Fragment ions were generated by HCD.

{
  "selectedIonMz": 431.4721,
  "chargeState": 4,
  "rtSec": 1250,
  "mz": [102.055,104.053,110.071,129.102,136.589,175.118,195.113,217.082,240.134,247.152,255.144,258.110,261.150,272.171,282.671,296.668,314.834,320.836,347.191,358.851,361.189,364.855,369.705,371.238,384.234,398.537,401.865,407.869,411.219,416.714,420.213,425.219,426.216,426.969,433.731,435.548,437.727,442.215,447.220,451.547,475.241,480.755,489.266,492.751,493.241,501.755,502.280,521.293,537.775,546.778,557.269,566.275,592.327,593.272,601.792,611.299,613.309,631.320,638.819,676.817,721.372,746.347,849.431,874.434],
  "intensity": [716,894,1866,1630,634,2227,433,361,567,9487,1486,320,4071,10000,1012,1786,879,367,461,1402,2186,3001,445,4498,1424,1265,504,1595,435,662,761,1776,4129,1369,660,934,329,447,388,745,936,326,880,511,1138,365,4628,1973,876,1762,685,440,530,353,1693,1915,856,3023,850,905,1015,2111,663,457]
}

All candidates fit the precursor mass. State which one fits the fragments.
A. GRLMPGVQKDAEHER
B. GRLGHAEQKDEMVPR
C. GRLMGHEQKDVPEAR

B, GRLGHAEQKDEMVPR. Matching b and y ions: 1 for A, 29 for B and 3 for C.

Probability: 99%
Peak annotations: Imm-E 102.055, Imm-M 104.053, Imm-H 110.071, y2++ 136.589, y1+ 175.118, y2-NH3+ 255.144, internal EQ 258.110, b5++ 261.150, y2+ 272.171, b6++ 296.668, b7++ 361.189, b10+++ 364.855, y3+ 371.238, b4+ 384.234, b11+++ 407.869, b8++ 425.219, parent-H2O++++ 426.969, y7++ 437.727, y11+++ 447.220, b12+++ 451.547, b9-NH3++ 480.755, b9++ 489.266, y8-H2O++ 492.751, y8-NH3++ 493.241, y8++ 501.755, y4+ 502.280, b5+ 521.293, b10-H2O++ 537.775, b10++ 546.778, y9-H2O++ 557.269, y9++ 566.275, b6+ 592.327, y10++ 601.792, b11++ 611.299, y5-H2O+ 613.309, y5+ 631.320, b12++ 676.817, b7+ 721.372, y6+ 746.347, b8+ 849.431, y7+ 874.434